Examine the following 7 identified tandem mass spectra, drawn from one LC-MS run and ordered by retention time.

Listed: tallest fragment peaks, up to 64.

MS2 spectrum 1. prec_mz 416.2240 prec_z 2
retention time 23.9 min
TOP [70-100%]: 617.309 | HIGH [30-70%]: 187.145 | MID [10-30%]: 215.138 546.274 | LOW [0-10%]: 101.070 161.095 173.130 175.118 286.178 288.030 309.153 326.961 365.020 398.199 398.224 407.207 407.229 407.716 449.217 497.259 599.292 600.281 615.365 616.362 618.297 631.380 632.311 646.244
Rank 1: TIAPC[+71.0371]QK
Confidence: fairly high
Close rivals: -
Protein: Stress-70 protein, mitochondrial (HSPA9, P38646)
Interpreted peaks: y5 (617.31), a2 (187.15), y4 (546.27), b2 (215.14), p-NH3^2 (407.72), b3 (286.18), y5^2 (309.15), imm(Q) (101.07), y5-NH3 (600.28), y3 (449.22)

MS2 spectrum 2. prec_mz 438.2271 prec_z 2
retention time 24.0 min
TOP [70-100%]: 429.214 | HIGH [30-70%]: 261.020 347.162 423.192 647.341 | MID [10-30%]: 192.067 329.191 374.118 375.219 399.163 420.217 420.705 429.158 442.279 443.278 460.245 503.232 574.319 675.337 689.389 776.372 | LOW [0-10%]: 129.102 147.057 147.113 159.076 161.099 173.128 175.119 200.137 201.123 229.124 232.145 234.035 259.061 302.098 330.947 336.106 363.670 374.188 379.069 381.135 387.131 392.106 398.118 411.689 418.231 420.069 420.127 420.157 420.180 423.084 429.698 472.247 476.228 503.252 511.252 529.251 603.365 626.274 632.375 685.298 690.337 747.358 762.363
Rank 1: LSTAC[+71.0371]PGR
Confidence: fairly high
Close rivals: -
Protein: Exportin-2 (CSE1L, P55060)
Interpreted peaks: p-H2O^2 (429.21), y6 (675.34), y4 (503.23), y3 (329.19), b2 (201.12), y1 (175.12), y7 (762.36), a2 (173.13), y2 (232.15), b5-H2O (529.25)

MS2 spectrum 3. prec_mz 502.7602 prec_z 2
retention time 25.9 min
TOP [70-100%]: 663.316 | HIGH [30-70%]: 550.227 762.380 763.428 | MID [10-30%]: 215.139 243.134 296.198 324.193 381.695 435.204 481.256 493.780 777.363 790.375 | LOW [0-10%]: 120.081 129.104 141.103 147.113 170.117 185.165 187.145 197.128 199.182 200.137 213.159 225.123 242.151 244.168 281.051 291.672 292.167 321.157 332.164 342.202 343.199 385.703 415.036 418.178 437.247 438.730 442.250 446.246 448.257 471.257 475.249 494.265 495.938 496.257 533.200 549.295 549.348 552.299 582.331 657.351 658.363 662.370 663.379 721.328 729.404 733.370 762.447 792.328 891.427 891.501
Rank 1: ELVLDNC[+71.0371]K
Confidence: fairly high
Close rivals: -
Protein: Acidic leucine-rich nuclear phosphoprotein 32 family member B (ANP32B, Q92688)
Interpreted peaks: y5 (663.32), y4 (550.23), y6 (762.38), a2 (215.14), b2 (243.13), b3-H2O (324.19), y6^2 (381.70), y3 (435.20), b5-H2O (552.30), y2 (321.16), b3 (342.20), b2-H2O (225.12), y5^2 (332.16), internal LV-CO (185.17), y1 (147.11), y1-H2O (129.10), y4-NH3 (533.20), y3-NH3 (418.18), internal LV (213.16)

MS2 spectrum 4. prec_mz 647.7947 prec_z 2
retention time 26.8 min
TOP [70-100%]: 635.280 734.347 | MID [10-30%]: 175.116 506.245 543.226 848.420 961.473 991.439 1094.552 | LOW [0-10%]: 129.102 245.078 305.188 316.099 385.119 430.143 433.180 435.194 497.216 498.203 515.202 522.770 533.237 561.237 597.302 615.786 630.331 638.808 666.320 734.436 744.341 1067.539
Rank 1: EGM[+15.9949]NIVEAMER
Confidence: high
Close rivals: -
Theoretical neutral mass: 1293.5693 Da | Protein: Peptidyl-prolyl cis-trans isomerase A (PPIA, P62937) | Order taken from the database: E1-M3, N4-I5
Interpreted peaks: y6 (734.35), y5 (635.28), y4 (506.25), b5-H2O (543.23), y8 (961.47), y1 (175.12), b9 (991.44), b5 (561.24), b4-H2O (430.14), b3-H2O (316.10), y3 (435.19), a5 (533.24)

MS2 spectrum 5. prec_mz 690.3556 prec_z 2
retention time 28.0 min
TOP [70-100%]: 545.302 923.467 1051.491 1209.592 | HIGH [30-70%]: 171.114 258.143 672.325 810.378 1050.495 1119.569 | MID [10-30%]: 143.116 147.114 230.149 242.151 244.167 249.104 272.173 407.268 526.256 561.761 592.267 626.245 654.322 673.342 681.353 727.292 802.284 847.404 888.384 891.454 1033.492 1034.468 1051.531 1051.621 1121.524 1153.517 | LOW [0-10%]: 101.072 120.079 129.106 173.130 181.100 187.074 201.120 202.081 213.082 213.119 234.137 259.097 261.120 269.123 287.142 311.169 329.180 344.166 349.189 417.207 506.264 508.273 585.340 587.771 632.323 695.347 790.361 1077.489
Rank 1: AVASQLDC[+71.0371]NFLK
Confidence: fairly high
Close rivals: -
Protein: 26S proteasome regulatory subunit 10B (PSMC6, P62333)
Interpreted peaks: y7 (923.47), y10 (1209.59), y6 (810.38), b2 (171.11), internal VAS (258.14), y3 (407.27), y8 (1051.53), a2 (143.12), y1 (147.11), y8^2 (526.26), p-H2O^2 (681.35), y9-NH3 (1121.52), b3 (242.15), imm(F) (120.08), y5 (695.35), b4 (329.18), b4-H2O (311.17), imm(Q) (101.07)

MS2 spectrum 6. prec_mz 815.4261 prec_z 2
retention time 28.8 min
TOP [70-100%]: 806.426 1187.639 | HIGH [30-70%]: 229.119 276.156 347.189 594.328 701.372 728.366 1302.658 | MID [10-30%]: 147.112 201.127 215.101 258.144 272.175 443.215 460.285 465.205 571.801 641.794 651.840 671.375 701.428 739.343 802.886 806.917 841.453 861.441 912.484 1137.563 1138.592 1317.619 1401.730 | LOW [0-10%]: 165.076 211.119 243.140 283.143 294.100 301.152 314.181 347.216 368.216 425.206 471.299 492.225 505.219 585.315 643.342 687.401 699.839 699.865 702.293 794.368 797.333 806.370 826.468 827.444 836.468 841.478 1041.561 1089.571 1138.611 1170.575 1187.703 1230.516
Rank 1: EVVDPTKC[+71.0371]NLLAEK
Confidence: fairly high
Close rivals: -
Protein: Alpha-2-HS-glycoprotein (AHSG, P12763)
Interpreted peaks: y10 (1187.64), p-H2O^2 (806.43), y10^2 (594.33), y11 (1302.66), b2 (229.12), y3 (347.19), y12^2 (701.37), y2 (276.16), y4 (460.29), y11^2 (651.84), b4 (443.22), y12 (1401.73), y7 (861.44), a2 (201.13), p-NH3^2 (806.92), internal VD (215.10), y2-H2O (258.14), y1 (147.11), b10 (1170.58), b4-H2O (425.21), y10-H2O^2 (585.32), y6 (687.40)

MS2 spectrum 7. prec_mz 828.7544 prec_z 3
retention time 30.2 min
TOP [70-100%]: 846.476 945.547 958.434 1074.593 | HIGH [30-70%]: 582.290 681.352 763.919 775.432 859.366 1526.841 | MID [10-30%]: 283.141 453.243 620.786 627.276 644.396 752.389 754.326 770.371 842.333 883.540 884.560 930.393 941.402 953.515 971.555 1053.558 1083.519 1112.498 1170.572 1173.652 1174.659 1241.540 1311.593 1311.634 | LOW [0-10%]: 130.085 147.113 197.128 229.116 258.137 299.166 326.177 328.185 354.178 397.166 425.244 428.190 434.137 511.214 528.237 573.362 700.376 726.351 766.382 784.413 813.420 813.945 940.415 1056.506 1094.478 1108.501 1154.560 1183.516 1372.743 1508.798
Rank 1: NAIDDGC[+71.0371]VVPGAGAVEVAMAEALIK
Confidence: fairly high
Close rivals: -
Protein: T-complex protein 1 subunit zeta (CCT6A, P40227)
Interpreted peaks: b9 (958.43), y10 (1074.59), y9 (945.55), y8 (846.48), y7 (775.43), y16^2 (763.92), y16 (1526.84), b8 (859.37), y6 (644.40), internal PGAG (283.14), b14 (1311.59), internal PGAGAV (453.24), y11+i (1174.66), b11 (1112.50), y11 (1173.65), b9-NH3 (941.40), b8-NH3 (842.33), y5 (573.36), y1 (147.11), internal VEV (328.19), b11-H2O (1094.48), internal PGAGA (354.18), b9-H2O (940.42), b3 (299.17), b4-NH3 (397.17), y1-NH3 (130.09), b5-H2O (511.21), y16-H2O (1508.80), y14 (1372.74), internal VP (197.13)

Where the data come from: Sample: Homo sapiens. The study isolated anticancer peptides from a pepsin hydrolysate of germinated red bean protein and identified RB-8 (LIIPATSTKFL) as active against colorectal and cervical cancer cells. Shotgun proteomics compared CaCO2 and SiHa cells treated with RB-8 at its IC50 for 24 h against untreated cells, in triplicate. Sample details: strain: Caco-2 (colon adenocarcinoma); material: cells; treatment: untreated; time: 24 h; medium: DMEM with 10% fetal bovine serum; method: nanoLC-Q-TOF shotgun proteomics. The peptides result from digestion with trypsin.